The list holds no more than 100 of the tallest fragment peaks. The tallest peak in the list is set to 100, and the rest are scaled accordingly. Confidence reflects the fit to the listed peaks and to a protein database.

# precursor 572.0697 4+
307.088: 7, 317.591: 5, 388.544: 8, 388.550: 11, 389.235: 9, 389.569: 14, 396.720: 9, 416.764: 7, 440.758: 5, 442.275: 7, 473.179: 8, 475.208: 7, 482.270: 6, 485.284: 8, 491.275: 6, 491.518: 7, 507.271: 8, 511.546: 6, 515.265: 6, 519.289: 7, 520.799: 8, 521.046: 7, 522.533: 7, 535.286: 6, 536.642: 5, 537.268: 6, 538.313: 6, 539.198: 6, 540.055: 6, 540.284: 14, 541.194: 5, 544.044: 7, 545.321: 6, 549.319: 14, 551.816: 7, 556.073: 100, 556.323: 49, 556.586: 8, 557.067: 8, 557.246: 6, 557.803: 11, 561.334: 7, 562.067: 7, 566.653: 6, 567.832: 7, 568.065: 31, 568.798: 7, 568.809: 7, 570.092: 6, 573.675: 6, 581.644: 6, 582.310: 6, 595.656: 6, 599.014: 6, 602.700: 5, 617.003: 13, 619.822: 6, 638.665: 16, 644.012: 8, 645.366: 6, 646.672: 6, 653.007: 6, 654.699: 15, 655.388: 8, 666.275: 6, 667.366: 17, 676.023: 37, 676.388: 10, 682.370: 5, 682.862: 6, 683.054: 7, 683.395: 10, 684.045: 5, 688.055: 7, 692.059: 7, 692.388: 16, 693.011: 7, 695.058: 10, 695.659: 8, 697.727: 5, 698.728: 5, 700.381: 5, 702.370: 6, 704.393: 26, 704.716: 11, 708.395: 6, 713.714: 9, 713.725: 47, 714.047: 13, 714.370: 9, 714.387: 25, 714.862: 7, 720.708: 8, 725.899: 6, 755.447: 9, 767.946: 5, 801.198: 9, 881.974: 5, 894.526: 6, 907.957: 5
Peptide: RVRNVKESAAHDYTLRELK
Reliability: fairly confident
Modified residues: none | Formula: C98H165N33O30 | Monoisotopic mass: 2284.2400 Da | Mass error: +4.2 ppm | Share of listed intensity explained: 17% | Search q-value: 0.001 | Taxon: Mus musculus | Measured neutral mass: 2284.250 Da | Stretches of unproven order: R1-E7, Y13-R16
Peak assignments: 389.235: y3, 485.284: b8 2+, 519.289: y8 2+, 520.799: b9 2+, 556.323: b10 2+, 676.023: b17 3+, 682.370: b12 2+, 702.370: y12 2+, 713.714: b18 3+, 714.047: b18 3+ M+1, 714.387: b18 3+ M+2

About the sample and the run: Sample: Mus musculus. The sample: material: liver; extract: endogenous peptide extract. Undigested sample; no protease applied. Note that the instrument was timsTOF HT.